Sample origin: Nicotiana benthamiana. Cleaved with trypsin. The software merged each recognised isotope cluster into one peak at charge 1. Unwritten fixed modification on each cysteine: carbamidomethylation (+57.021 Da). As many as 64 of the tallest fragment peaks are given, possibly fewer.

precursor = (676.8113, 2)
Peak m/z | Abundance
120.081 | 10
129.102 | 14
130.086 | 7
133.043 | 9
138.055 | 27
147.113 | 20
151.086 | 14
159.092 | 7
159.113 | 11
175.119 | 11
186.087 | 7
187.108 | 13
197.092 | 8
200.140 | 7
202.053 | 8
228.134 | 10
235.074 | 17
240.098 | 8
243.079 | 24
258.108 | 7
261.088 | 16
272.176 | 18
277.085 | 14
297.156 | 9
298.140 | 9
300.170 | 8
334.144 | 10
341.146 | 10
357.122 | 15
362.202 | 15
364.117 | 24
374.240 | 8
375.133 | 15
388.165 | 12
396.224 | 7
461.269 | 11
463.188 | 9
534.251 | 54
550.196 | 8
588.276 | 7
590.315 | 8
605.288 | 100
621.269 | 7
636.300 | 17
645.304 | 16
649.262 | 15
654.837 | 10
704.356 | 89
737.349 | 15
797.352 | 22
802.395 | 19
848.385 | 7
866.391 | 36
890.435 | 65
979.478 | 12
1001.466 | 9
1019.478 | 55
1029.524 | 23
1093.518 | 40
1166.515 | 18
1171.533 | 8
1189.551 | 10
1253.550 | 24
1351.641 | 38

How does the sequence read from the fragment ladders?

Precursor m/z = 676.8113, charge = 2+, neutral mass = 1351.608 Da.

y ladder, read from the C-terminal end, beginning with water plus a proton (19.018):
y1 147.113: +128.095 = K
y3 362.202: +215.089 = tentatively N + T, or Q + S, order unknown
y5 534.251: +172.049 = tentatively D + G, order unknown
y6 605.288: +71.037 = A
y7 704.356: +99.068 = V
y8 890.435: +186.079 = W
y9 1019.478: +129.043 = E
y10 1166.515: +147.037 = M(+15.99)
y11 1253.550: +87.035 = S
Final y -> MH+: 99.07 = V

The b ladder begins at 1.007 (a proton) and is read from the N-terminus:
b2 187.108: +186.101 = tentatively S + V, order unknown
b3 334.144: +147.036 = M(+15.99)
b4 463.188: +129.044 = E
b5 649.262: +186.074 = W

These singly charged ions give only part of the sequence: VSM[+15.9949]EWVA{172.049}{215.089}K.

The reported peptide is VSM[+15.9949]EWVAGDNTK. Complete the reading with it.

GD weighs 172.048, for the gap of 172.049.
NT weighs 215.091, for the gap of 215.089.
Whole peptide: calculated 1351.608 Da, measured 1351.608.

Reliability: very high, 99%
Assignments: 147.113 is y1+ | 362.202 is y3+ | 534.251 is y5+ | 605.288 is y6+ | 704.356 is y7+ | 890.435 is y8+ | 1019.478 is y9+ | 1166.515 is y10+ | 1253.550 is y11+ | 187.108 is b2+ | 334.144 is b3+ | 463.188 is b4+ | 649.262 is b5+ | 129.102 is y1-H2O+ | 130.086 is y1-NH3+ | 1001.466 is y9-H2O+ | 1189.551 is y11-CH4SO+ | 159.113 is a2+ | 621.269 is a5+ | 228.134 is int VAG | 235.074 is int SM[+15.9949] | 277.085 is int M[+15.9949]E | 364.117 is int SM[+15.9949]E | 550.196 is int SM[+15.9949]EW | 159.092 is imm(W)